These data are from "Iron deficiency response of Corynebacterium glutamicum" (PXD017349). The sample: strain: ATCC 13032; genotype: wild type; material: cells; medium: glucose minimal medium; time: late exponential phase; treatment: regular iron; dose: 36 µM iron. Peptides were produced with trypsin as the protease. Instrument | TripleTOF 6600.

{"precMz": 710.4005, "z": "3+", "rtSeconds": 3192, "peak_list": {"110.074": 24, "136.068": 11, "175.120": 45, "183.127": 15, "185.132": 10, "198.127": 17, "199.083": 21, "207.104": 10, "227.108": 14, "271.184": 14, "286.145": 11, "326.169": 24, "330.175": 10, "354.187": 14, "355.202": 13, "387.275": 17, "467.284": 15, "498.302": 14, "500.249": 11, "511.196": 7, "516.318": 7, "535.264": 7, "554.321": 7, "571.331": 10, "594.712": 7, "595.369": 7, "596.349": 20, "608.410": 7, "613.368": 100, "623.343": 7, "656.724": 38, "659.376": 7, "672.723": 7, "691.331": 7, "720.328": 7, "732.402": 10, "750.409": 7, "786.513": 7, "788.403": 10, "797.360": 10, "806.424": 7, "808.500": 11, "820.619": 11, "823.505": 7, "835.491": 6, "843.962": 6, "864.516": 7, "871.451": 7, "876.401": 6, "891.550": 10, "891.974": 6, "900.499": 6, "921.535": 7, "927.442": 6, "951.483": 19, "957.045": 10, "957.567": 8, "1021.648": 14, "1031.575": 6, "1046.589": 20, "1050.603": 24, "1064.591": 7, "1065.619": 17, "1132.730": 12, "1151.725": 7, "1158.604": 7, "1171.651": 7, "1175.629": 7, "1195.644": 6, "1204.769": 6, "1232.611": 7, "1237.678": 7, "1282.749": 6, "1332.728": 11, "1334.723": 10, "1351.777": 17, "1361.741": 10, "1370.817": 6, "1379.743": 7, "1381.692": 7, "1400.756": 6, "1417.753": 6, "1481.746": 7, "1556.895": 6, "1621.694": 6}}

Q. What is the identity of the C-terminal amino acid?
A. That is arginine (R).

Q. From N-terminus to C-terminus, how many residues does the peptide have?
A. Residue count: 18.

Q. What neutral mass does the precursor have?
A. Applying (m/z − 1.00728) × 3 yields 2128.180 Da.

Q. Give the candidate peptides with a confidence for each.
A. {"ESIILRPQQISNHPEVIR": "99%"}

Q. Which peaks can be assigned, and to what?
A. 613.368: y5, 175.120: y1, 110.074: Imm-H, 326.169: int. PEV, 596.349: y5-NH3, 1046.589: y9-H2O, 951.483: y8, 1065.619: b9, 1351.777: a12, 387.275: y3, 498.302: y4-H2O, 957.045: y16^2+, 1361.741: b12-H2O, 732.402: y6-H2O, 1379.743: b12, 516.318: y4, 750.409: b13-NH3^2+, 1064.591: y9, 1175.629: y10-NH3, 843.962: y14^2+, 900.499: y15^2+, 1417.753: y12

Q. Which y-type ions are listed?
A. y1, y3, y4, y5, y8, y9, y12, y14, y15 and y16.

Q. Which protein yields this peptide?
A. Acetyl-CoA hydrolase (Cgl2569, Q8NMK4), residues 345 to 362.

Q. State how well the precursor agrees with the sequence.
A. The error is +2.1 ppm, given a calculated m/z of 710.3990.